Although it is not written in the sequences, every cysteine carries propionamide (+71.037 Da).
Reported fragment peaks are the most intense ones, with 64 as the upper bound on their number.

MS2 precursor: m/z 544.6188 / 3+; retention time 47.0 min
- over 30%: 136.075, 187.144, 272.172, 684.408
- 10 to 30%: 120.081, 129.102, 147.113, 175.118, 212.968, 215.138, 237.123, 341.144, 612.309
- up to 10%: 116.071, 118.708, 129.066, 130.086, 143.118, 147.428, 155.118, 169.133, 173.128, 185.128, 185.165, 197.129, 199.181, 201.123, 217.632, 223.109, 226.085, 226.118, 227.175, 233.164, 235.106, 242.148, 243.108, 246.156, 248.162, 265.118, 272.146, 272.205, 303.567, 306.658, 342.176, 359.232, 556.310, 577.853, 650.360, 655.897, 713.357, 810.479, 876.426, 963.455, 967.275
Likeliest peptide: TIVNQLSYTPQDPR
Assignment confidence: 99%
Elemental formula: C71H114N20O24
Explained intensity: 61%
Cleavages seen: 8 of 13
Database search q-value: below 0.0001
Species: Bos taurus
Residues whose order the peaks leave open: T1-I2, V3-Q5, P10-D12
Matched peaks:
mz,ion
175.118,y1+
272.172,y2+
612.309,y5+
306.658,y5++
713.357,y6+
876.426,y7+
963.455,y8+
215.138,b2+
556.310,b5+
197.129,b2-H2O+
187.144,a2+
173.128,LS-CO internal
201.123,LS internal
226.118,PQ internal
237.123,YT-CO internal
242.148,QL internal
243.108,NQ internal
265.118,YT internal
341.144,PQD internal
342.176,VNQ internal
136.075,Y immonium

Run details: The sample under study is from Bos taurus. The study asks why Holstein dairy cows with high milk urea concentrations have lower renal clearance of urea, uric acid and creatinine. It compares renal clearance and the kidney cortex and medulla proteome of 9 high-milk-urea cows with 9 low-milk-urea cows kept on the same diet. Experimental condition: strain: German Holstein; material: kidney cortex and medulla; medium: total mixed ration, 15% crude protein. The protein sample was treated with trypsin for digestion. For these measurements the instrument was Q Exactive HF.